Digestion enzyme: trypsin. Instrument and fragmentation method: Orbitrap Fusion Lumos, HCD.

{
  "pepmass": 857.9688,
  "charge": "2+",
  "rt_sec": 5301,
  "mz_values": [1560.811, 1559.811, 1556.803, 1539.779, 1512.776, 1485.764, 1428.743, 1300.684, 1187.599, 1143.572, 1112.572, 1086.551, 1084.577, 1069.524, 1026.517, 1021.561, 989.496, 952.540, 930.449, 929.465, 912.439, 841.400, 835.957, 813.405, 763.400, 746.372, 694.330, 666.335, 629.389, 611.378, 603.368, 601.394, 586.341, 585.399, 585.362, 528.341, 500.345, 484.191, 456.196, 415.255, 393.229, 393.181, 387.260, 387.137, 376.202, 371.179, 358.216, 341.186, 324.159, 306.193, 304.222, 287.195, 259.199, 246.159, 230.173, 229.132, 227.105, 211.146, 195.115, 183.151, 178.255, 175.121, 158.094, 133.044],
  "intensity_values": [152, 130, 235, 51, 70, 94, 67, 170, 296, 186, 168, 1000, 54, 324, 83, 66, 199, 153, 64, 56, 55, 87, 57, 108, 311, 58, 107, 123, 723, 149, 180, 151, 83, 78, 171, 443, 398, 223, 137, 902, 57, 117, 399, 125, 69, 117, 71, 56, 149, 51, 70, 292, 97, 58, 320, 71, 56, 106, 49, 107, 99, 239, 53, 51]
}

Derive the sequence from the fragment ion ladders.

For precursor m/z 857.9688 and charge 2+: neutral mass 1713.923 Da.

For the y series, read from the C-terminus and start from water plus a proton (19.018):
y1 175.121: +156.103 = R
y2 246.159: +71.038 = A
y3 393.229: +147.070 = F
y5 603.368: +210.139 = possibly L/I + P
y6 763.400: +160.032 = C(+57.02)
y8 989.496: +226.096 = possibly E + P
y9 1086.551: +97.055 = P
y10 1187.599: +101.048 = T
y11 1300.684: +113.085 = L/I
y12 1428.743: +128.059 = Q
MH+ minus the last y ion: 286.19 = G with the terminal +229.16

Beginning at a proton (1.007), read the b ions from the N-terminus:
b1 287.195: +286.188 = G with the terminal +229.16
b2 415.255: +128.060 = Q
b3 528.341: +113.086 = L/I
b4 629.389: +101.048 = T
b ion 952.540: +323.151 = possibly H + W
b ion 1112.572: +160.032 = C(+57.02)

Sequence with mass gaps: [TMT6plex]-GQLTP[226.096]C[Carbamidomethyl][210.139]FAR. L stands for leucine or isoleucine, which have the same mass.

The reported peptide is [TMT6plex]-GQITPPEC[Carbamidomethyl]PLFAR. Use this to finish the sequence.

Gap 226.096 -> PE (226.095)
Gap 210.139 -> PL (210.137)
Whole peptide: calculated 1713.908 Da, measured 1713.923.

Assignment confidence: 99%
Peak identities:
y1	175.121
y2	246.159
y3	393.229
y5	603.368
y6	763.400
y8	989.496
y9	1086.551
y10	1187.599
y11	1300.684
y12	1428.743
b1	287.195
b2	415.255
b3	528.341
b4	629.389
b7	952.540
b8	1112.572
y1-NH3	158.094
y2-NH3	229.132
y3-NH3	376.202
y5-NH3	586.341
y6-NH3	746.372
y9-NH3	1069.524
b4-H2O	611.378
a1	259.199
a2	387.260
a3	500.345
a4	601.394
a8	1084.577
internal-PL-CO	183.151
internal-PP	195.115
internal-PL	211.146
internal-PE	227.105
internal-PPE	324.159
internal-PLF	358.216
internal-C[Carbamidomethyl]PL	371.179
internal-PEC[Carbamidomethyl]	387.137
internal-PPEC[Carbamidomethyl]	484.191
internal-PPEC[Carbamidomethyl]PL	694.330
immonium C(cam)	133.044
whole tag	230.173